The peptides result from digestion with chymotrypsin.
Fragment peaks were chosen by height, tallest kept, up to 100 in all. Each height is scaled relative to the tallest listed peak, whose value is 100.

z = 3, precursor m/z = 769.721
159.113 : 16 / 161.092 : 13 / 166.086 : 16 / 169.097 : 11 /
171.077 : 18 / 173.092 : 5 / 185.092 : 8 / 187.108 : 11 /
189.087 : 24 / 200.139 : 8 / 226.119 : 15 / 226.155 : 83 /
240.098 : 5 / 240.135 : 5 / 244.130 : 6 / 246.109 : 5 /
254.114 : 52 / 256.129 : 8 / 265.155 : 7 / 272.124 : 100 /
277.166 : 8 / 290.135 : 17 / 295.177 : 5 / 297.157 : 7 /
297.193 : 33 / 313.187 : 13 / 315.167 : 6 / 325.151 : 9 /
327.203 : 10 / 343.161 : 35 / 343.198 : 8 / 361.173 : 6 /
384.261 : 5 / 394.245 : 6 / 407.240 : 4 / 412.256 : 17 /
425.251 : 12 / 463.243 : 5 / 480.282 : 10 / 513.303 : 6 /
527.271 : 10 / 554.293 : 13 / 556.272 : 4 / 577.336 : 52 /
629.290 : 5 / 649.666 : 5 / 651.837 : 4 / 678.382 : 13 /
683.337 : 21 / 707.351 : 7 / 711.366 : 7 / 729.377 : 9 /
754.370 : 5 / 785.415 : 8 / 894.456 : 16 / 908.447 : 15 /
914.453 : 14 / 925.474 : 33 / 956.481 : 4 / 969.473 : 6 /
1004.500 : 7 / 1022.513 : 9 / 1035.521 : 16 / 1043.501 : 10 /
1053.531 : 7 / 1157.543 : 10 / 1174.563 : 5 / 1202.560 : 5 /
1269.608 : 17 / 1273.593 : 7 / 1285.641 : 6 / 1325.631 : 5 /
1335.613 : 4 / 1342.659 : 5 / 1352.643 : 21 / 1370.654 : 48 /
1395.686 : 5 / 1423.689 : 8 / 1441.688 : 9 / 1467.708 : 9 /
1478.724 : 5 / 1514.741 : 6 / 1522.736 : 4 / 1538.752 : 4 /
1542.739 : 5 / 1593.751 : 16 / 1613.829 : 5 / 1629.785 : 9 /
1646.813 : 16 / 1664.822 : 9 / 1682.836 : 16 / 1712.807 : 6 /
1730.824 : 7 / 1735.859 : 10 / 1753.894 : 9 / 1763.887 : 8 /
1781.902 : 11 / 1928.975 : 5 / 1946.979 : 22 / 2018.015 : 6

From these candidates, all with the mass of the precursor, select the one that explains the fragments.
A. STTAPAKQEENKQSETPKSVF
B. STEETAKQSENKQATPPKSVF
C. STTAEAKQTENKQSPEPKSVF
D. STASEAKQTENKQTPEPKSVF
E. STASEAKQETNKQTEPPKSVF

Option A: STTAPAKQEENKQSETPKSVF. The number of matched b and y ions is 22 for A, 7 for B, 11 for C, 7 for D and 7 for E.

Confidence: high, 99%
Annotation:
mz,ion
166.09,y1
265.16,y2
480.28,y4
577.34,y5
678.38,y6
894.46,y8
1022.51,y9
1522.74,y13
925.47,y16 2+
1946.98,y17
2018.02,y18
189.09,b2
290.14,b3
361.17,b4
785.42,b8
914.45,b9
1043.50,b10
1157.54,b11
1285.64,b12
707.35,b13 2+
1629.79,b15
1730.82,b16
1004.50,y9-H2O
1928.98,y17-H2O
171.08,b2-H2O
272.12,b3-H2O
343.16,b4-H2O
1395.69,b13-H2O
1712.81,b16-H2O
969.47,b18-H2O 2+
161.09,a2
240.14,int(APA)
295.18,int(PKS-H2O)
297.19,int(PAK)
313.19,int(PKS)
327.20,int(TPK)
412.26,int(PKSV)
425.25,int(PAKQ)
554.29,int(PAKQE)
683.34,int(PAKQEE)